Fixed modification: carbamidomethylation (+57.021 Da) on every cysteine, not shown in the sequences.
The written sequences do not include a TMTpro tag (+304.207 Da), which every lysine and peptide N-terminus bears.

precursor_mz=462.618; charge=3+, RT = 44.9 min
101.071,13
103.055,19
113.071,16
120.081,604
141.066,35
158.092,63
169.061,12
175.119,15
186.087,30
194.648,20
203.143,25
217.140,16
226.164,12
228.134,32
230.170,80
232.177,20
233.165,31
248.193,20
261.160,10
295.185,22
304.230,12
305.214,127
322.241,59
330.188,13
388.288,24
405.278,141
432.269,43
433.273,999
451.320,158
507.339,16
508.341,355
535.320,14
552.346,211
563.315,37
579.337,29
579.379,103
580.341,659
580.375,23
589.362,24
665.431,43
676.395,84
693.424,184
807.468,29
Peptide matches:
- QFLNAGK 99%
Monoisotopic mass: 1384.8324 Da | Share of listed intensity explained: 88% | Backbone bonds with an ion: 6 of 6 | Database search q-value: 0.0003 | Protein match: Biliverdin reductase A (BLVRA, P53004) | Residues: 86-92 | Protein's organism: Homo sapiens | Observed mass: 1384.832 Da | Order taken from the database: none
Marked peaks:
451.320: y1 +K
226.164: y1^2
508.341: y2 +G
579.379: y3 +A
433.273: b1 +Q
580.341: b2 +F
693.424: b3 +L
807.468: b4 +N
563.315: b2-NH3
676.395: b3-NH3
405.278: a1
552.346: a2
665.431: a3
158.092: internal NA-CO
186.087: internal NA
228.134: internal LN
233.165: internal FL-CO
261.160: internal FL
101.071: imm. Q
120.081: imm. F
305.214: tag ion

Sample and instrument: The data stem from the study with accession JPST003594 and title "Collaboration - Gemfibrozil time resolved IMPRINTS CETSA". Sample organism: Homo sapiens. Experimental condition: strain: PC3; fraction: 18. The digest was prepared with trypsin. Spectra were acquired by HCD fragmentation; the instrument was Q Exactive.